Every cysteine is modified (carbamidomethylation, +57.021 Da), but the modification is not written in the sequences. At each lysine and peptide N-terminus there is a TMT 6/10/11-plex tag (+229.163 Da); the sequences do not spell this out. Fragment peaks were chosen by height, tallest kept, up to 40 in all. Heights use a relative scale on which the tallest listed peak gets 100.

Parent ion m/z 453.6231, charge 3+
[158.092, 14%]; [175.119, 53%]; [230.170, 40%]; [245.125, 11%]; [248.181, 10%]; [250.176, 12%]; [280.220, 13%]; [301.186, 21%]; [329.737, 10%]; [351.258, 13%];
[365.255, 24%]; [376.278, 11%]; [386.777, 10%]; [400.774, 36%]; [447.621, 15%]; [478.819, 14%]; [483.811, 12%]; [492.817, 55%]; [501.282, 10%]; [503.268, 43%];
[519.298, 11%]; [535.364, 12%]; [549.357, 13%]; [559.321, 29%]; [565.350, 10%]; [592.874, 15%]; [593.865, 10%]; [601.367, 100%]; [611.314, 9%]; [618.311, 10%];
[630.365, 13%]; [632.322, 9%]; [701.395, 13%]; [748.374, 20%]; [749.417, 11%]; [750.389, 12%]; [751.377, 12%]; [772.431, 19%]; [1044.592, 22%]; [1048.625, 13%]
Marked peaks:
- y1, 175.119
- y5, 559.321
- y7, 701.395
- y8, 772.431
- b2^2+, 329.737
- b3^2+, 365.255
- b4^2+, 400.774
- b6^2+, 492.817
- b7^2+, 549.357
- b8^2+, 592.874
- y1-NH3, 158.092
- y2-NH3, 245.125
- b6-H2O^2+, 483.811
- parent-H2O^3+, 447.621
- cleaved tag, 230.170
Best match: KAAAPSISR (99%)
Molecular formula: C54[13C]8H109N15[15N]2O16
Calculated mass: 1357.8447 Da
Precursor error: +2.0 ppm
Share of listed intensity explained: 45%
Backbone bonds with an ion: 7 of 8
Source protein: transketolase (CHLRE_02g080200v5, A8IAN1)
Protein positions: 44-52
Neutral mass: 1357.847 Da
Termini: one end was not made by the enzyme
Residues the ladder does not order: P5-S6

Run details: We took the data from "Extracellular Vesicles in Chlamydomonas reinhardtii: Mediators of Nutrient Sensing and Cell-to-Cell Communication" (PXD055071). Material from Chlamydomonas reinhardtii was analysed. The sample: material: extracellular vesicles from culture medium. Enzyme used for proteolysis: trypsin. Note that the data were acquired on Orbitrap Fusion with HCD fragmentation.